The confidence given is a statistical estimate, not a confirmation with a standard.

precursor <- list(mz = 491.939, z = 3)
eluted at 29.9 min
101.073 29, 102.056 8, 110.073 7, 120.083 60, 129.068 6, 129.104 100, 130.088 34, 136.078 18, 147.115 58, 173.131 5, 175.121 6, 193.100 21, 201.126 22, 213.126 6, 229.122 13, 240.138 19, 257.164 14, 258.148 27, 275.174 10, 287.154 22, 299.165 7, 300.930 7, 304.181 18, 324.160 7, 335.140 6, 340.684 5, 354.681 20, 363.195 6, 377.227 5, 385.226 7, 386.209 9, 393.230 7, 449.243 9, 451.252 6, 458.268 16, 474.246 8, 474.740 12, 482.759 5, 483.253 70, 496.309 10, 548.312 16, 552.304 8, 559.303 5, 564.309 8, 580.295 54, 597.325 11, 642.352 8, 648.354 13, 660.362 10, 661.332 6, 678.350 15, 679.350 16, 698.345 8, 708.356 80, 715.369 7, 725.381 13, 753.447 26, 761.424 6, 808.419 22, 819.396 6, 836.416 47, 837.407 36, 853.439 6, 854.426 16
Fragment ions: 101.073 Imm-Q, 102.056 Imm-E, 129.104 y1-H2O, 130.088 y1-NH3, 147.115 y1, 449.243 y8-H2O²⁺, 458.268 b4, 559.303 b5, 642.352 b6-H2O, 660.362 b6, 698.345 y6-NH3, 715.369 y6
ID: KISETTVQEPVDK
Estimated confidence: probable, 90%
Modified residues: none
Explained intensity: 25%
Cleavages seen: 5 of 12
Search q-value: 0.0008
Protein match: G5 domain-containing protein (CNY62_06125, A0A1D2KGJ2)
Location: 175-187
Species: Brochothrix thermosphacta
Observed mass: 1472.795 Da
Residues the ladder does not order: K1-E4, Q8-D12
Probably mixed in: FRFEQQK [z=2] - 275.174 y2, 304.181 b2, 451.252 b3, 580.295 b4, 679.350 y5, 708.356 b5, 836.416 b6

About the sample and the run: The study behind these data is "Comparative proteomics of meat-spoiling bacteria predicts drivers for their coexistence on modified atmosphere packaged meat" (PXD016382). Recorded for this sample: material: bacterial cells; medium: meat simulation medium; time: exponential growth phase. Protein cleavage by trypsin. Instrument: Q Exactive HF-X; fragmentation: HCD.